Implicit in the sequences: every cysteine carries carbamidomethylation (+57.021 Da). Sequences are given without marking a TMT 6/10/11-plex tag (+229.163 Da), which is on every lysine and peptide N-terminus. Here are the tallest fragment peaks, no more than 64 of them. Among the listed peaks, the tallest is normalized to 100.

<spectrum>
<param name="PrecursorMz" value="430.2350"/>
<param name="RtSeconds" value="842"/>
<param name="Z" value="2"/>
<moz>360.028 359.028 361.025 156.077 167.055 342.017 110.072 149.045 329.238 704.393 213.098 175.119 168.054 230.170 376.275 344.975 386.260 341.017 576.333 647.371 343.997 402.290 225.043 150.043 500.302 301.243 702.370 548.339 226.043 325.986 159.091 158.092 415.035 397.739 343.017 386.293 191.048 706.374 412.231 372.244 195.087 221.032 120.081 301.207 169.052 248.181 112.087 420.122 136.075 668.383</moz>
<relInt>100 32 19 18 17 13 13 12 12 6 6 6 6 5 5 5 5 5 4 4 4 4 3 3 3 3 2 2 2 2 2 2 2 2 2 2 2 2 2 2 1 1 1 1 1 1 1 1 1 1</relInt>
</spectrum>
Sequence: AAGFAGH
Reliability: moderate, 70%
Not ruled out: none
Observed mass: 858.455 Da
Annotation: y1 at 156.077; immonium H at 110.072; b6 at 704.393; y2 at 213.098; whole tag at 230.170; b4 at 576.333; b5 at 647.371; a4 at 548.339; b2 at 372.244; y2-H2O at 195.087; immonium F at 120.081; b1 at 301.207

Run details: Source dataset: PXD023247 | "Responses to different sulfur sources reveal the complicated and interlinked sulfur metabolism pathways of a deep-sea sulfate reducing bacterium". Origin (species): Oceanidesulfovibrio marinus. The sample: run type: fraction series; strain: CS1; material: cells. The enzyme used for digestion was trypsin. The mass spectrometer used was Q Exactive Plus, with HCD as the fragmentation method.